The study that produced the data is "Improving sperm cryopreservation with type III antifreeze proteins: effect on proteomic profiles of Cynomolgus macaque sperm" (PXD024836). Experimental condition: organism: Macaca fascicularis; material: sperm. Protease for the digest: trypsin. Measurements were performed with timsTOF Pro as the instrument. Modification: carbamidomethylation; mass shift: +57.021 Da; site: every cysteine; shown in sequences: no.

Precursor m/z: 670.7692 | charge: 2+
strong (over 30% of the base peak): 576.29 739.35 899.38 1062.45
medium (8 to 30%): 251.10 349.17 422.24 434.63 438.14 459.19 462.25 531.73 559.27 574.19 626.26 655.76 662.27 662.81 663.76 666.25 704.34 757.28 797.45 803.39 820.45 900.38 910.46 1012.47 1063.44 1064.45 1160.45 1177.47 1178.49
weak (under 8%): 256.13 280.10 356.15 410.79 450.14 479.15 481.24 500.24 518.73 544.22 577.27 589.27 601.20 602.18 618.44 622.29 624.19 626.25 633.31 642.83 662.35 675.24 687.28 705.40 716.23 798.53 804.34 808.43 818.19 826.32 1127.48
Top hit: YDYCYNIDSK, 99%
Explained intensity: 46%
Cleavages seen: 7 of 9
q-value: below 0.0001
Stretches of unproven order: D8-K10
Assignments: 899.38 = y7, 739.35 = y6, 1062.45 = y8, 576.29 = y5, 349.17 = y3, 1177.47 = y9, 559.27 = y5-NH3, 531.73 = y8 2+, 438.14 = internal CYN, 1160.45 = y9-NH3, 462.25 = y4, 251.10 = a2, 574.19 = a4, 602.18 = b4